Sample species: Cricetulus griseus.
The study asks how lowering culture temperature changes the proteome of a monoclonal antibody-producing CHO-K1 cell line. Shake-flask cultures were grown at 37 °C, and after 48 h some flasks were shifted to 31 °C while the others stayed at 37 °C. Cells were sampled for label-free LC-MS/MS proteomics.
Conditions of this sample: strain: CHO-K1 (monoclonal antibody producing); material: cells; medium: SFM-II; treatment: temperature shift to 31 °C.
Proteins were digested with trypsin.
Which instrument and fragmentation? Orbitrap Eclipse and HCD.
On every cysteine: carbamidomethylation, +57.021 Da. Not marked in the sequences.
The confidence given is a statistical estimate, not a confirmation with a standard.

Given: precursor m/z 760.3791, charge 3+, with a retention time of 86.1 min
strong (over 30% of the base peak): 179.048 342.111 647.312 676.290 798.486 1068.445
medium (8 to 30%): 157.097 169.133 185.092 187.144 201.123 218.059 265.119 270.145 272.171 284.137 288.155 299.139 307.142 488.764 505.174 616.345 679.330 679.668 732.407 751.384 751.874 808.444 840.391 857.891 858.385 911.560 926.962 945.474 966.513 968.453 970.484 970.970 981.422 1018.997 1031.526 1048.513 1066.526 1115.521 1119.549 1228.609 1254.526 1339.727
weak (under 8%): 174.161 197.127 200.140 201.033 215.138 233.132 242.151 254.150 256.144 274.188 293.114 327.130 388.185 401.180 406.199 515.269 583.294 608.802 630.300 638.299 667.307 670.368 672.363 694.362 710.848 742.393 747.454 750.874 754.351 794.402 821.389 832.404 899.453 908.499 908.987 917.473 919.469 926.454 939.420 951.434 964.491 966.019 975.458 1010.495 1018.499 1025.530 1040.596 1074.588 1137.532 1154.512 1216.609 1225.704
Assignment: GCMDSIYLNGQELPLTSKPR 90%
PTMs: only the fixed ones
Formula: C97H159N27O32S2
Monoisotopic mass: 2278.1086 Da
Error: +3.0 ppm
Labelled peaks: 798.49 = y7 | 218.06 = b2 | 808.44 = y14++ | 1031.53 = y18++ | 966.51 = y17++ isotope | 272.17 = y2 | 1339.73 = y12 | 911.56 = y8 | 966.02 = y17++ | 908.50 = y16++ | 1225.70 = y11 | 670.37 = y12++ | 1040.60 = y9
Another precursor seems to contribute: EYLFQEQYLCK [z=2] - 293.11 = b2 | 307.14 = y2 | 406.20 = b3 | 583.29 = y4 | 840.39 = y6 | 968.45 = y7 | 1115.52 = y8